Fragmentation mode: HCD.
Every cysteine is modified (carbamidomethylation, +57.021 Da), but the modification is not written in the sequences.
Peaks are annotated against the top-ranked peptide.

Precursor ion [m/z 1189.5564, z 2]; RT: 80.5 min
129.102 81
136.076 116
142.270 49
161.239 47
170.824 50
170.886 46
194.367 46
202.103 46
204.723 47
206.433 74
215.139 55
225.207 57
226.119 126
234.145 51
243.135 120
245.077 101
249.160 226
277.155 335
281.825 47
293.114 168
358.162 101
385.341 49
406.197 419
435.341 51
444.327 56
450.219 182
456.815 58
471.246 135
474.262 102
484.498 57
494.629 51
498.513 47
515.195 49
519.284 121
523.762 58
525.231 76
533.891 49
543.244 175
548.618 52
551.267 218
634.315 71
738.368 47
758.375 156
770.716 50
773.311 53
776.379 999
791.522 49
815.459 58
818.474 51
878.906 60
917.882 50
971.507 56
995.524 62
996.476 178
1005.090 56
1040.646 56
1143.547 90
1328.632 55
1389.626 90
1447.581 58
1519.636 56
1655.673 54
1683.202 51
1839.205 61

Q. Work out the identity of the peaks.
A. 234.145 [y2 +SK], 450.219 [y4 +TD], 551.267 [y5 +T], 776.379 [y7 +PQ], 277.155 [b2 +IY], 406.197 [b3 +E], 519.284 [b4 +L], 129.102 [y1-H2O], 758.375 [y7-H2O], 971.507 [b8-H2O], 249.160 [a2], 215.139 [internal EL-CO], 226.119 [internal PQ], 243.135 [internal EL], 245.077 [internal DE], 293.114 [internal YE], 358.162 [internal LDE], 471.246 [internal ELLD], 543.244 [internal PQTTD], 136.076 [Y immonium]

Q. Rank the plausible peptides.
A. IYELLDELMDFGYPQTTDSK - very strong, 99%

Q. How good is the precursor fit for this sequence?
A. Since the calculated m/z is 1189.5590, the error works out to -2.2 ppm.

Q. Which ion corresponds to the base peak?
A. Peak m/z 776.379 -> y7: the last 7 residues (PQTTDSK), charge 1+.